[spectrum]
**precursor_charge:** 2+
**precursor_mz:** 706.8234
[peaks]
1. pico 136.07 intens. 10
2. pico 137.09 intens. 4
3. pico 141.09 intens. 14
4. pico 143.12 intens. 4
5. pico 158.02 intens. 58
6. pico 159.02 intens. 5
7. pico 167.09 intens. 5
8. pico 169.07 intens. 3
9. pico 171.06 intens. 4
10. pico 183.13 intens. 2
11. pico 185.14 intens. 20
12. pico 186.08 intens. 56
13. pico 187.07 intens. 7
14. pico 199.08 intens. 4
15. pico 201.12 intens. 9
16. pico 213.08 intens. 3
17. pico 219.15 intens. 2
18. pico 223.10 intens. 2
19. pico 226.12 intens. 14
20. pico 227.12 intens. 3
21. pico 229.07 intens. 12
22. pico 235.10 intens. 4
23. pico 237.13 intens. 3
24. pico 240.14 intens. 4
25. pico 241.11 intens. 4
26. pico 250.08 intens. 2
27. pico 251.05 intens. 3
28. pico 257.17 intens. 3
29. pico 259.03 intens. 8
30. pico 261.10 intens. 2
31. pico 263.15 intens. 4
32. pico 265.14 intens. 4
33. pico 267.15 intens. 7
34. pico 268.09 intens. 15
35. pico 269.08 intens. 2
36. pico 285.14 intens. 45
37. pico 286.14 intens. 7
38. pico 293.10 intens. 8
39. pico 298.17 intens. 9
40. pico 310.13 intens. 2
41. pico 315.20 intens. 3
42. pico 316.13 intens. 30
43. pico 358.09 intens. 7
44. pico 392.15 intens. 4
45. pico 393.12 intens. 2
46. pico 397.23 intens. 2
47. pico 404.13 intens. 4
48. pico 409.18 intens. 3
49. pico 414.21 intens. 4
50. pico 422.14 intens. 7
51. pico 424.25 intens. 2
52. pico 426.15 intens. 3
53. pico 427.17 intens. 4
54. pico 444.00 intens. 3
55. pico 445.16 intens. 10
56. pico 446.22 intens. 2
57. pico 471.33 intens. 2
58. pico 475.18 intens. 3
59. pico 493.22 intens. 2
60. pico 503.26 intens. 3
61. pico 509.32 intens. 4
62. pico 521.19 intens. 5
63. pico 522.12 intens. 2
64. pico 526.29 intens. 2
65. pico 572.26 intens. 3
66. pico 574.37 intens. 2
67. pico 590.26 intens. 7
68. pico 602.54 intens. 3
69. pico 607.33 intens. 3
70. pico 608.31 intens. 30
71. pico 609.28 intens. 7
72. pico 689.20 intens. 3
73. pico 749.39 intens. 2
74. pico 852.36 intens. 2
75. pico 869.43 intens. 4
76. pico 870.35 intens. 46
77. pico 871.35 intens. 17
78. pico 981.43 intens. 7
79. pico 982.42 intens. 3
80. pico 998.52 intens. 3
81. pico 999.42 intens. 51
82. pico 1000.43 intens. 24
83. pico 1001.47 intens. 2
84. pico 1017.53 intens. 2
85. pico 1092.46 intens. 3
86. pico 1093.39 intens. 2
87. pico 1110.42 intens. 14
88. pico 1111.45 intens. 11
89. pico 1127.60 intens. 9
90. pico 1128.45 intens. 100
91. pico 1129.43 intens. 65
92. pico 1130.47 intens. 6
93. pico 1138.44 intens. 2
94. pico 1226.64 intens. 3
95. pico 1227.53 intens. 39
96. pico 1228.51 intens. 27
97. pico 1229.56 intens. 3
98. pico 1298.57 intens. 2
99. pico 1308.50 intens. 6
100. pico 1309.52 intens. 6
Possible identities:
1) NAVEEYVYEMR[+10.0083] 99%
Modified residues: a heavy SILAC label on R11
Molecular formula: C55[13C]6H91N11[15N]4O21S
Error: +0.4 ppm
Bond coverage: 9 of 10
From protein: Heat shock 70 kDa protein 4 (HSPA4, P34932)
Organism: Homo sapiens
Observed mass: 1411.632 Da
Stretches of unproven order: Y6-V7
Peaks accounted for: imm. Y = 136.07, a2 = 158.02, y1-H2O = 167.09, b2-NH3 = 169.07, y1 = 185.14, b2 = 186.08, a3 = 257.17, b3-H2O = 267.15, b3-NH3 = 268.09, b3 = 285.14, y2-H2O = 298.17, y2 = 316.13, b4-NH3 = 397.23, b4 = 414.21, y3 = 445.16, y3 isotope = 446.22, y4-H2O = 590.26, y4 = 608.31, y4 isotope = 609.28, y6-H2O = 852.36, y6 = 870.35, y6 isotope = 871.35, y7-H2O = 981.43, y7 = 999.42, y7 isotope = 1000.43, y8-H2O = 1110.42, y8 = 1128.45, y8 isotope = 1129.43, y9 = 1227.53, b10 = 1228.51, b10 isotope = 1229.56, y10 = 1298.57

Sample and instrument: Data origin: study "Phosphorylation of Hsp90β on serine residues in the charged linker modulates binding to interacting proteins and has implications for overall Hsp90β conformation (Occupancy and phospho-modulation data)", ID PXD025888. Sample: Homo sapiens. The instrument in this experiment was Orbitrap Fusion. Fragments were measured at unit resolution, so match them within 0.5 m/z.